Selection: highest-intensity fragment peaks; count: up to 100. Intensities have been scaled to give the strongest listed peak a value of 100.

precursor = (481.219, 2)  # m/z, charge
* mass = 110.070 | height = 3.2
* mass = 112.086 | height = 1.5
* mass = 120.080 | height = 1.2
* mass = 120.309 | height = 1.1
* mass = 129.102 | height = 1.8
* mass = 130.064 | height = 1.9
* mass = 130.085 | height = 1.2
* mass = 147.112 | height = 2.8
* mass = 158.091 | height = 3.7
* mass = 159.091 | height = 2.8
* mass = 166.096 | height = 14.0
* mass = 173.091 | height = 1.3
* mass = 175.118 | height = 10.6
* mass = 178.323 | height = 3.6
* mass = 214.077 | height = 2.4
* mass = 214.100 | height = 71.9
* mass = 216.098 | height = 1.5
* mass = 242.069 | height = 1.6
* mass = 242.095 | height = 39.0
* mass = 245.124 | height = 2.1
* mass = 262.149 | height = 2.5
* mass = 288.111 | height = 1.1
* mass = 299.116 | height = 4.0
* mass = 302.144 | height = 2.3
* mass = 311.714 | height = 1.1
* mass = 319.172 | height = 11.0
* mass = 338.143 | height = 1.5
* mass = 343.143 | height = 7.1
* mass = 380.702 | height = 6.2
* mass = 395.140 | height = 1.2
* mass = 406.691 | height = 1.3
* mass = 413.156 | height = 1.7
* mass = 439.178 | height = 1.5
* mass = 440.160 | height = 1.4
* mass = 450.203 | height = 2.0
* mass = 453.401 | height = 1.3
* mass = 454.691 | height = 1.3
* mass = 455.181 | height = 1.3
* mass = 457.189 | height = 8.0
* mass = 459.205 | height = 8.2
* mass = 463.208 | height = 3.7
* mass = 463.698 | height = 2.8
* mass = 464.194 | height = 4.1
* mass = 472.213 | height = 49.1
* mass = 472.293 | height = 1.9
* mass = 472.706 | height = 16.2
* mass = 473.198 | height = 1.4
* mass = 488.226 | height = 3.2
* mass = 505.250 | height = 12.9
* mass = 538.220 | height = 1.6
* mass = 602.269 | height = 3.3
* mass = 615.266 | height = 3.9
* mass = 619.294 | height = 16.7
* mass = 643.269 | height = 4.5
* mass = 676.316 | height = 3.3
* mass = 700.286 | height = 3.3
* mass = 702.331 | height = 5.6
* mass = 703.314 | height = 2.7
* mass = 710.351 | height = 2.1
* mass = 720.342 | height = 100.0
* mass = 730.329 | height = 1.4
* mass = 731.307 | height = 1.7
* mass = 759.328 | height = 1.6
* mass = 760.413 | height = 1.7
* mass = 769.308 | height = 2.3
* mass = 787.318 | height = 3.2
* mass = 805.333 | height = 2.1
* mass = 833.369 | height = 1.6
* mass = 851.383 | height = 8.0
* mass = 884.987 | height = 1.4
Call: no confident match

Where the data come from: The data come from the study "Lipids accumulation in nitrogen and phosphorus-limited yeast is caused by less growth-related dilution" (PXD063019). Organisms in this study: Yarrowia lipolytica and Rhodotorula toruloides. The digesting enzyme was trypsin. Ion dissociation was performed by HCD.